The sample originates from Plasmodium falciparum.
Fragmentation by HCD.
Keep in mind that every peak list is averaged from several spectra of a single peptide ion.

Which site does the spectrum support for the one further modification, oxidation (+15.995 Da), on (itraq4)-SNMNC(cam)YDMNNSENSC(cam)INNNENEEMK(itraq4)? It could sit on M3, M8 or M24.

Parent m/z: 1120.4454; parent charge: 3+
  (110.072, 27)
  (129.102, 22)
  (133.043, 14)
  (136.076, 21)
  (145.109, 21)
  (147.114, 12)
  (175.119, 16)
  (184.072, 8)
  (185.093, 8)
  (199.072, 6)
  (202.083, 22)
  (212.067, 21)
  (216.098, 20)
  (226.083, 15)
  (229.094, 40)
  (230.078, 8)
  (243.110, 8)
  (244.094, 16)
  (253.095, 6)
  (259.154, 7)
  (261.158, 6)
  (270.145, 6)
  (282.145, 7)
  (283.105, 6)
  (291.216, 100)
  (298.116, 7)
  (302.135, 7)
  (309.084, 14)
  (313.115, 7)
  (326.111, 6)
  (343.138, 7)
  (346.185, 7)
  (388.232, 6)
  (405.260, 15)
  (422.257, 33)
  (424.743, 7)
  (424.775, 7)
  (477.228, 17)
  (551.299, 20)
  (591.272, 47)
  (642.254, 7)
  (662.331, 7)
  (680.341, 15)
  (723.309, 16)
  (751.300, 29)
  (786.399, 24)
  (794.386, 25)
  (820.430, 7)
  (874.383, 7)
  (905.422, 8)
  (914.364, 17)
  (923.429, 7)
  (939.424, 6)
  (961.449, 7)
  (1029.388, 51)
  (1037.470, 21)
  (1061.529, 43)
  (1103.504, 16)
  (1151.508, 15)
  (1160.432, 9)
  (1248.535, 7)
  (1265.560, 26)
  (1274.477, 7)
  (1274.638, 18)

Answer: M8 ((itraq4)-SNMNC(cam)YDM(ox)NNSENSC(cam)INNNENEEMK(itraq4)). What is seen for b4+ at 591.272, b5+ at 751.300 and b7+ at 1029.388 fits M8 and does not fit M3. The site that agrees with y2+ at 422.257, y5+ at 794.386 and y9+ at 1265.560 is M8 and not M24.

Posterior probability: 0.99
Fragment assignments: 133.043 Imm-C(cam), 136.076 Imm-Y, 145.109 tag ion, 184.072 internal NS-H2O, 202.083 internal NS, 216.098 internal EN-CO, 226.083 internal EN-H2O, 229.094 internal NN, 244.094 internal EN, 291.216 y1+, 343.138 internal NNN, 346.185 b2+, 422.257 y2+, 477.228 b3+, 551.299 y3+, 591.272 b4+, 662.331 y4-H2O+, 680.341 y4+, 723.309 a5+, 751.300 b5+, 794.386 y5+, 905.422 y6-H2O+, 914.364 b6+, 923.429 y6+, 1029.388 b7+, 1037.470 y7+, 1151.508 y8+, 1248.535 y9-NH3+, 1265.560 y9+